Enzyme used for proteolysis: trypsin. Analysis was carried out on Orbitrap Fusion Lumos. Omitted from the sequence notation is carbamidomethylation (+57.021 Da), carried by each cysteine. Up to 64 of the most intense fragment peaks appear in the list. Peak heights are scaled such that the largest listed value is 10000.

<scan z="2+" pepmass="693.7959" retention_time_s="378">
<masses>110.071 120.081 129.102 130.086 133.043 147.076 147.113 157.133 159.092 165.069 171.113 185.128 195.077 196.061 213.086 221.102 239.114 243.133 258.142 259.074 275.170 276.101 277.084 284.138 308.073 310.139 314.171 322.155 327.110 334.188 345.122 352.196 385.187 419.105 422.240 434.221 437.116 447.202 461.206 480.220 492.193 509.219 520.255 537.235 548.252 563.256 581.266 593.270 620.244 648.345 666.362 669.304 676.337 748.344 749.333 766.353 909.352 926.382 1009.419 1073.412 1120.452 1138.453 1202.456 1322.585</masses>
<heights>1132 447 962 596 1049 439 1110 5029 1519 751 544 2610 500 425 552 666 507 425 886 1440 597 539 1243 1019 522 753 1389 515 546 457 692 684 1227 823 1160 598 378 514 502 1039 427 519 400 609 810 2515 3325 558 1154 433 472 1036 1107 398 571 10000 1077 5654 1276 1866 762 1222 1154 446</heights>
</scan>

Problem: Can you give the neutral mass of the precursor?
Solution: With 1.00728 as the proton mass, (m/z − 1.00728) × 2 = 1385.577 Da.

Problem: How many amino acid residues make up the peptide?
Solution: Its length is 11 residues.

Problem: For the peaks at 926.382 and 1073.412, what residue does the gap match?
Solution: A gap of 147.030 fits methionine (M) with oxidation, residue mass 147.035.

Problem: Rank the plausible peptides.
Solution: ALEM[Oxidation]CPSCFQK
How sure: almost certain

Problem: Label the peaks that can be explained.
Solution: y_1 (147.113); y_2 (275.170); y_3 (422.240); y_5 (669.304); y_6 (766.353); y_7 (926.382); y_8 (1073.412); y_9 (1202.456); b_2 (185.128); b_3 (314.171); b_4 (461.206); y_1-H2O (129.102); y_1-NH3 (130.086); y_2-NH3 (258.142); y_6-H2O (748.344); y_6-NH3 (749.333); y_7-NH3 (909.352); y_8-CH4SO (1009.419); a_2 (157.133); int(LE) (243.133); int(EM[Oxidation]-H2O) (259.074); int(EM[Oxidation]) (277.084); int(M[Oxidation]C) (308.073); int(CPS-H2O) (327.110); int(CPS) (345.122); int(EM[Oxidation]C-H2O) (419.105); int(EM[Oxidation]C) (437.116); int(PSCF) (492.193); int(PSCFQ) (620.244); imm F (120.081); imm C(cam) (133.043)

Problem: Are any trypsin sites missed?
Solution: None.

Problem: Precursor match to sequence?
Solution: Using the theoretical m/z of 693.7962, one obtains an error of -0.4 ppm.